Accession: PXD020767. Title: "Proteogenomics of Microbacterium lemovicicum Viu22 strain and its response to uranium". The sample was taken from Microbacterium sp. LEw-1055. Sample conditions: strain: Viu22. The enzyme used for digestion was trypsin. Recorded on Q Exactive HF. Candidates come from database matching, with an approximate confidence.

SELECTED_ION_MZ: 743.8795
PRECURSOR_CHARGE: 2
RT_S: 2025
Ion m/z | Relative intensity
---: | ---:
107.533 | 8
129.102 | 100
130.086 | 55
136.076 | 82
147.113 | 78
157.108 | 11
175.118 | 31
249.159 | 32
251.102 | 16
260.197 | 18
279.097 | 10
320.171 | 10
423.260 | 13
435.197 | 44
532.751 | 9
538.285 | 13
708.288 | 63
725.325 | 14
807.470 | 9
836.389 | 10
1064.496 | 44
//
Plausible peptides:
1. RYDTGDKLDYIK [secure, 99%]
Modified residues: none; Elemental formula: C66H103N17O22; Calculated mass: 1485.7464 Da; Precursor error: -1.3 ppm; Matched intensity: 84%; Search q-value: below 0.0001; Neutral mass: 1485.744 Da
Ions assigned:
ion	m/z
y1-18	129.102
immonium Y	136.076
y1	147.113
b6	708.288
y1-17	130.086
b9	1064.496
b3	435.197
y2	260.197
YD-28 internal	251.102
y3	423.260
y4	538.285
b7	836.389
YD internal	279.097
b2	320.171
b9(2+)	532.751